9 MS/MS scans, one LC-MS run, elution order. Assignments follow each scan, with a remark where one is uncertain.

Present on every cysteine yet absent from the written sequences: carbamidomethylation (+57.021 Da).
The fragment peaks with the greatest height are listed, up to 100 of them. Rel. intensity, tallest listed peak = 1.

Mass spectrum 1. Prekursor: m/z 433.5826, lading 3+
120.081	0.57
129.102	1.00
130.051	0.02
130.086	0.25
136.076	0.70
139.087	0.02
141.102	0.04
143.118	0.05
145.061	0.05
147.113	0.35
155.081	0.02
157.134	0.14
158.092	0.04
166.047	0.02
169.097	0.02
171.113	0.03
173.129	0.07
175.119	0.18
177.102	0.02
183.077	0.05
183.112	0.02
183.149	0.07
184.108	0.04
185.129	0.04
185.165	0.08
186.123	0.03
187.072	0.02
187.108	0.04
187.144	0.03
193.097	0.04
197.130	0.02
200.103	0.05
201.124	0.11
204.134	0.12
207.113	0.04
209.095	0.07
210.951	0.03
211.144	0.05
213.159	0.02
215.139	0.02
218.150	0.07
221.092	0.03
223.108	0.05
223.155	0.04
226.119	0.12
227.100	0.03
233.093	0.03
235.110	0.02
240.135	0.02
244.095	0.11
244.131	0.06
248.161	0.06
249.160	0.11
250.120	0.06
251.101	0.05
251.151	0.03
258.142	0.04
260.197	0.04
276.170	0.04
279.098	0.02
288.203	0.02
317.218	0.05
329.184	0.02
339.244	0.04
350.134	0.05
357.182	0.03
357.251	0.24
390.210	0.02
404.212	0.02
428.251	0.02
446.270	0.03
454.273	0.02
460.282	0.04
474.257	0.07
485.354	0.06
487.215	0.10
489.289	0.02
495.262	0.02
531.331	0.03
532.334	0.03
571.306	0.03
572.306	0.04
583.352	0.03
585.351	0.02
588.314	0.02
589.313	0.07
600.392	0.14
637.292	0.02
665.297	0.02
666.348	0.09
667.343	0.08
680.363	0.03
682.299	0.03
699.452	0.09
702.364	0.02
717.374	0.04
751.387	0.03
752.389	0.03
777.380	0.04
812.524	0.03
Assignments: y1-H2O at 129.102 | y1-NH3 at 130.086 | y1 at 147.113 | b2-H2O at 226.119 | b2-NH3 at 227.100 | b2 at 244.131 | y2 at 260.197 | y3 at 357.251 | b5 at 487.215 | y5-NH3 at 583.352 | y7 at 812.524
Possible peptides:
1. DKGGELVDKPLK (confidence 90%)

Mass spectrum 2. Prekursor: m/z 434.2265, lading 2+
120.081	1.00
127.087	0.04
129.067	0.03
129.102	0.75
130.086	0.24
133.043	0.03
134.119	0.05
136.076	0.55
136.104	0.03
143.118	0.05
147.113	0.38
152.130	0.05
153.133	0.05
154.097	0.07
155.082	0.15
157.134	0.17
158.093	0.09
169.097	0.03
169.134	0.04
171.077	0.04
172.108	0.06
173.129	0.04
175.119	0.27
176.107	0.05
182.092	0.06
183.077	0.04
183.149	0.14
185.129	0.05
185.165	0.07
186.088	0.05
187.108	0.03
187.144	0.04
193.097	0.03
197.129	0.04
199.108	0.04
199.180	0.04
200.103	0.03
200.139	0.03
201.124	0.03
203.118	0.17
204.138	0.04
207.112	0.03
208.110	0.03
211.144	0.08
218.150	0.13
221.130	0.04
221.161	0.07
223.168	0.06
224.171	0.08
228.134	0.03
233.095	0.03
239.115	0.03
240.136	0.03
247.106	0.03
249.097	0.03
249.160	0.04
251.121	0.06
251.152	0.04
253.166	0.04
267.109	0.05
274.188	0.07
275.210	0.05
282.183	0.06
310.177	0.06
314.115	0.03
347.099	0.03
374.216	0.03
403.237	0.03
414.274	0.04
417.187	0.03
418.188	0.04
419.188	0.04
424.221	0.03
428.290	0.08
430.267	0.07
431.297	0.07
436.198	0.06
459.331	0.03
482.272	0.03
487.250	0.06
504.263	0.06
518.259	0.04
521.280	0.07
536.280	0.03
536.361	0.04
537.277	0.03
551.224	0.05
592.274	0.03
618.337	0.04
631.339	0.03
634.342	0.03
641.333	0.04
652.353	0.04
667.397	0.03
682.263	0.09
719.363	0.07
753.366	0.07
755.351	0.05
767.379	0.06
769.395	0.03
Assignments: none made
Possible peptides: not identified

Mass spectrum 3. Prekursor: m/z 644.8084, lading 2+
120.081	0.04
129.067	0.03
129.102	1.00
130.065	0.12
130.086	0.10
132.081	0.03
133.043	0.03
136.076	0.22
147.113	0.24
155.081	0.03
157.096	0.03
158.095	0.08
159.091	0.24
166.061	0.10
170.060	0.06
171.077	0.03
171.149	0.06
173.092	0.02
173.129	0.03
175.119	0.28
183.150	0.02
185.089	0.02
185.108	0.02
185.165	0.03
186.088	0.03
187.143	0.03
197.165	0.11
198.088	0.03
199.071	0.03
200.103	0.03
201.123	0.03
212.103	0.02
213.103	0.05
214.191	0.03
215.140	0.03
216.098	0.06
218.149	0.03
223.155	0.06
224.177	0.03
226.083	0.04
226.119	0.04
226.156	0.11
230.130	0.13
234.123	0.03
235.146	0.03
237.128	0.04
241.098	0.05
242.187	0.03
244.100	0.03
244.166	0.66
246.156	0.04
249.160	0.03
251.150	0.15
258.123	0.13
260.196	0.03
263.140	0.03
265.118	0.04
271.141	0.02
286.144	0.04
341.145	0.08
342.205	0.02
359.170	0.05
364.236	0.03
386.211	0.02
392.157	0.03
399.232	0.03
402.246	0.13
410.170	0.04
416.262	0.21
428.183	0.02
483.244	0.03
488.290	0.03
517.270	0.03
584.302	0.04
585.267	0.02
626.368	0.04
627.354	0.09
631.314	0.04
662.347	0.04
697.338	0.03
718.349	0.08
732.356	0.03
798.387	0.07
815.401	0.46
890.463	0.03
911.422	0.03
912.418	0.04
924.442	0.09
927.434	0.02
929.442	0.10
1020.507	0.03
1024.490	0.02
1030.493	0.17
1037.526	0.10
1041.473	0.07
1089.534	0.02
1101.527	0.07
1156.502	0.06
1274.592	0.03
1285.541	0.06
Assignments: none made
Possible peptides: unknown

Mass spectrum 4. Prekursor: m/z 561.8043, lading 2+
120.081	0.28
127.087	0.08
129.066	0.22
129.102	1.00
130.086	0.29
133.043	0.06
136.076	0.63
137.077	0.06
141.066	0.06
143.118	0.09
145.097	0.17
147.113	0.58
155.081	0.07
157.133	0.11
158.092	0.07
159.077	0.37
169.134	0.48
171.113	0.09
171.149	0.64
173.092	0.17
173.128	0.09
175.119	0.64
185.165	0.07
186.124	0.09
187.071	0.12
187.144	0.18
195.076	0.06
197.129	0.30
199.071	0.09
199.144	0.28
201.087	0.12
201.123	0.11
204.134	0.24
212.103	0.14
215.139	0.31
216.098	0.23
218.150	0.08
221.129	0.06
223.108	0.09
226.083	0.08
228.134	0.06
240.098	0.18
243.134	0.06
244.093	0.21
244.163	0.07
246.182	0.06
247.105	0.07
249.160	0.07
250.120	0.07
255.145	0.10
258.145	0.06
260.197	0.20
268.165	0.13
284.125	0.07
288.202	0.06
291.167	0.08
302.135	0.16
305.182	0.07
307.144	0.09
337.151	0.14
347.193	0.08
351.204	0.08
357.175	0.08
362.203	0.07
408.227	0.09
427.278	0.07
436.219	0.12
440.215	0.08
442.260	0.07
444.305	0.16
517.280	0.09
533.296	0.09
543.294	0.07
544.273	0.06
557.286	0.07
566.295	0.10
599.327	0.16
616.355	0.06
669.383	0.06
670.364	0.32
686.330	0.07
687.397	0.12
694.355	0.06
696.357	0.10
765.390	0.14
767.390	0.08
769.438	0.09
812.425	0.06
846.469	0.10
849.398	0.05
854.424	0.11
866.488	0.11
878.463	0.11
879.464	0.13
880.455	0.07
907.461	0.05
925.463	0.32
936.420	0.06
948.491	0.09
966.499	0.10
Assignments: none made
Possible peptides: unidentified

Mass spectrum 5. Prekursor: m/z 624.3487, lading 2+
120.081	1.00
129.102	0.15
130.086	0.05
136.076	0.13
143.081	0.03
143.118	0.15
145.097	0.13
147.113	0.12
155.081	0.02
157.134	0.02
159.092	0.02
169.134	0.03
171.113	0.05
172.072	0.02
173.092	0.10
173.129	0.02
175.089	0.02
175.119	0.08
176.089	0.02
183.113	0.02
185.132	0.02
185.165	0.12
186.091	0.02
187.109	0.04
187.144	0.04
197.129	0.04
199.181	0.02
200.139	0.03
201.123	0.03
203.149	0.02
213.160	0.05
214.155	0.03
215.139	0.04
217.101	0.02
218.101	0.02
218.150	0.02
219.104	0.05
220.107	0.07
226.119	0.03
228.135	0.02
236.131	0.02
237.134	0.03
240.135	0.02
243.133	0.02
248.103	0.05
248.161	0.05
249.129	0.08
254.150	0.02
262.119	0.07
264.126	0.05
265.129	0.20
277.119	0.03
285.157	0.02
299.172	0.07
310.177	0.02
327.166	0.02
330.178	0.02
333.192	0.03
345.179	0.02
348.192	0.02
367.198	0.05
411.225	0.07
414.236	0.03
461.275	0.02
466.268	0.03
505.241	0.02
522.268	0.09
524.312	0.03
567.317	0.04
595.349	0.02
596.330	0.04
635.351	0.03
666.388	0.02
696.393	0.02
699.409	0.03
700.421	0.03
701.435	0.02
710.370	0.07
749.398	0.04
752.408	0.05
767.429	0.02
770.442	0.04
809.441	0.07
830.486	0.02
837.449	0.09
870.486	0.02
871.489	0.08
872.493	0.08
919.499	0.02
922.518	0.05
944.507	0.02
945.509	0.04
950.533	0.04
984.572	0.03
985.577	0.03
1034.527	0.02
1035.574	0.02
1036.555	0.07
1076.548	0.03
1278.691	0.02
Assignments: none made
Possible peptides: unknown

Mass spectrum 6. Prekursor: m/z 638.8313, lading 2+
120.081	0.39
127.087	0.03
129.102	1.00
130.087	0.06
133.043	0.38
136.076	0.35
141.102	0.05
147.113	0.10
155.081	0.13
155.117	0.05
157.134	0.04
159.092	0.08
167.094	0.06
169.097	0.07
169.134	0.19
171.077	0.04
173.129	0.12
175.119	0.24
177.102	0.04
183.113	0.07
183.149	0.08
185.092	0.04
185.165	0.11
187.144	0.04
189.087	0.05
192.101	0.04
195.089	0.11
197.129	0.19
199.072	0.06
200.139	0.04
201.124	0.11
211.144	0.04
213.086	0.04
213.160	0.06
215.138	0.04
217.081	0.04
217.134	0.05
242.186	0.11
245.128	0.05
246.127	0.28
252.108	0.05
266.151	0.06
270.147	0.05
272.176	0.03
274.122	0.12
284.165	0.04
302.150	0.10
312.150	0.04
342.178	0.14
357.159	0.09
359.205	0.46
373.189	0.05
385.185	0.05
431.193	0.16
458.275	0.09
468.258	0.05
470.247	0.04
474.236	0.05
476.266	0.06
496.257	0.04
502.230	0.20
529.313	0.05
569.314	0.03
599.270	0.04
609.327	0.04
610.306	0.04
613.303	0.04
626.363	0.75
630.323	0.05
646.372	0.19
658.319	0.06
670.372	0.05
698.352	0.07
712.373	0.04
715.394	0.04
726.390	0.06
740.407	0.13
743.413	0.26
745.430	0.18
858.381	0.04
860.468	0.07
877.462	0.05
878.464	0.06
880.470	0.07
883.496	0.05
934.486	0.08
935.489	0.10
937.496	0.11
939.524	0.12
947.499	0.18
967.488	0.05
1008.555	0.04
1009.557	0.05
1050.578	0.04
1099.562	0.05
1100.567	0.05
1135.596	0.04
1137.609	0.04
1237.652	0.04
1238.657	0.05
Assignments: y1 at 175.119 | a2 at 189.087 | b2-H2O at 199.072 | b2 at 217.081 | y4 at 476.266 | p-NH3++ at 630.323 | y6 at 646.372 | y8 at 860.468 | y9 at 947.499
Possible peptides:
1. ESISDVGLGMLR (confidence 90%)
Probably co-isolated: LKPGFEAPVCIVTSLGHNPAVPSR [z=4] - b2 at 242.186 | y3 at 359.205 | y4 at 458.275 | y5 at 529.313 | y6 at 626.363 | y7 at 740.407 | b7 at 743.413 | y8 at 877.462 | y9 at 934.486 | b10 at 1099.562

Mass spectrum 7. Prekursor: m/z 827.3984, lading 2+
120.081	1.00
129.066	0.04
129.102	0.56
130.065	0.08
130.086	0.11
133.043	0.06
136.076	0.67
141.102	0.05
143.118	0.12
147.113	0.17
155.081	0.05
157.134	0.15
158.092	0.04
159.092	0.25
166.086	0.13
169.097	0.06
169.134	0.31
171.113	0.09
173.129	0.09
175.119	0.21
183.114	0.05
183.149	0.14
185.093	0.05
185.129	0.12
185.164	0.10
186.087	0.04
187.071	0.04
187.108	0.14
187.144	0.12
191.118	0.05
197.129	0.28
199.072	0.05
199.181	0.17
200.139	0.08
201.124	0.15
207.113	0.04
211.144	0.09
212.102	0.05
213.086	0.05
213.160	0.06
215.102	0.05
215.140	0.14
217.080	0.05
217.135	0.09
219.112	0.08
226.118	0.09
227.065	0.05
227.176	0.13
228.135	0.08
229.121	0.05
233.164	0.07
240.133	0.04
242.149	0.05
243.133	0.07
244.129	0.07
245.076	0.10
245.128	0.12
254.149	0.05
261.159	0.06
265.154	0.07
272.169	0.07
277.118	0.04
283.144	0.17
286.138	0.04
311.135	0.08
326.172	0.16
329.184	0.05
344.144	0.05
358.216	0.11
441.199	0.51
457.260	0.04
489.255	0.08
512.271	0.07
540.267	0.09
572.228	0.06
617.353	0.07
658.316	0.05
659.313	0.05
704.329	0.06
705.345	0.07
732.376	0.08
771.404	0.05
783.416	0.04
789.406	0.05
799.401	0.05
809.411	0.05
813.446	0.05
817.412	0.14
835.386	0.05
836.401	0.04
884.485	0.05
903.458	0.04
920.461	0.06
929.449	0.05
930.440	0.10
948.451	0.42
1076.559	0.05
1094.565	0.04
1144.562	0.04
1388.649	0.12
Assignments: none made
Possible peptides: no peptide assigned

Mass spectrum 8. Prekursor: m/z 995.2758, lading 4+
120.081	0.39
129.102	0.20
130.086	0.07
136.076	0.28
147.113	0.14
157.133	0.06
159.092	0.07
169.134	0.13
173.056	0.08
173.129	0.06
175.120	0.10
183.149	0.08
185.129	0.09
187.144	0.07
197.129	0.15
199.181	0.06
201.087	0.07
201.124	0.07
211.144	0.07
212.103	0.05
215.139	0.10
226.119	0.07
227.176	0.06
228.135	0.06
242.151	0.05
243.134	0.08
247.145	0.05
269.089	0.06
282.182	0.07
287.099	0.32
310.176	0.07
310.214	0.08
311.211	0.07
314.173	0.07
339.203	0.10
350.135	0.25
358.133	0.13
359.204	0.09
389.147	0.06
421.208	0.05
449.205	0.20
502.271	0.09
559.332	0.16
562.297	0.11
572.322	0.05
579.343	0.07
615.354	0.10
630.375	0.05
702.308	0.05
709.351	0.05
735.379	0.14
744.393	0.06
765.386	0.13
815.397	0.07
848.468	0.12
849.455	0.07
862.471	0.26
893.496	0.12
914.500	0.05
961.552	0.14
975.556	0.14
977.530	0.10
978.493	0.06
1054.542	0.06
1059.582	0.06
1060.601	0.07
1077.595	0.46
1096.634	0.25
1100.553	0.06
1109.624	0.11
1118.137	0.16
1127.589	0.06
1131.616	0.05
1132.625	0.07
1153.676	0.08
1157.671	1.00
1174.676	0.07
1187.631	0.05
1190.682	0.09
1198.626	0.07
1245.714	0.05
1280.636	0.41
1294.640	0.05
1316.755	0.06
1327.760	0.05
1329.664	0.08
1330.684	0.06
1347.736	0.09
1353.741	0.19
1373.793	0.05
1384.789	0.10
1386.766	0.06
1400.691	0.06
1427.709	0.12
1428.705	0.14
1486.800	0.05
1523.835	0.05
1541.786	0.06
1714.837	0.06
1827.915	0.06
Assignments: none made
Possible peptides: unidentified

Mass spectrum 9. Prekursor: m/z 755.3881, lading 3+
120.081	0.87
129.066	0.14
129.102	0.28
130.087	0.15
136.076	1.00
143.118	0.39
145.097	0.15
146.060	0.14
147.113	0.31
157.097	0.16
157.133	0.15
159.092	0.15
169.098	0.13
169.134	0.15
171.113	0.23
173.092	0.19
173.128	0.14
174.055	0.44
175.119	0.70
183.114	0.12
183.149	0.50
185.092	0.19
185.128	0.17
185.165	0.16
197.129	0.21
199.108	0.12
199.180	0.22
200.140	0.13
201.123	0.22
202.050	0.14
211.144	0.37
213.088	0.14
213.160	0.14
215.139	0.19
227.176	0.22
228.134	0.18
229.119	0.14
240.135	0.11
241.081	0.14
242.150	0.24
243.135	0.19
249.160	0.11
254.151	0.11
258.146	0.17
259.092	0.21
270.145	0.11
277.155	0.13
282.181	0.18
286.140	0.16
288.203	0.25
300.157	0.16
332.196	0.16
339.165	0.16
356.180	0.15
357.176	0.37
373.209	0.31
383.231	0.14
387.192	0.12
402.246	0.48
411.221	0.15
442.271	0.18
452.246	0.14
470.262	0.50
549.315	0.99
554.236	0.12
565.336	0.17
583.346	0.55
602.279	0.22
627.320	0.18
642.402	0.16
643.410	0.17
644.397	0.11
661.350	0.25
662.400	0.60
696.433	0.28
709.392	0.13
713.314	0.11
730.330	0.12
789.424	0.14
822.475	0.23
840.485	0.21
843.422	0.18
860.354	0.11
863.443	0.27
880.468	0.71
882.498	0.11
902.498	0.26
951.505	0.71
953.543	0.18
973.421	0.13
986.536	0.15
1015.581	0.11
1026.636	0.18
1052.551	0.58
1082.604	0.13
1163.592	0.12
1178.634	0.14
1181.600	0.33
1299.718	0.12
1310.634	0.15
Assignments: y1-H2O at 129.102 | y1-NH3 at 130.087 | immonium Y at 136.076 | y1 at 147.113 | y2-NH3 at 258.146 | y3 at 332.196 | y6 at 661.350 | y7 at 789.424 | b8 at 860.354 | y8 at 902.498 | b9 at 973.421 | y9 at 1015.581 | y10 at 1178.634
Possible peptides:
1. ECDGLVDALIYIIQSEIGQK (confidence 85%)

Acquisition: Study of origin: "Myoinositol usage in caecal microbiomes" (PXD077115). Source organism: Gallus gallus. Recorded for this sample: material: enrichment culture cell pellet from caecal digesta; treatment: 13C-labelled myo-inositol, 1 mM; dose: 1 mM; time: 8 hour incubation; medium: anaerobic minimal medium, 39 °C. Protease for the digest: trypsin. Recorded with HCD fragmentation (instrument: Q Exactive HF).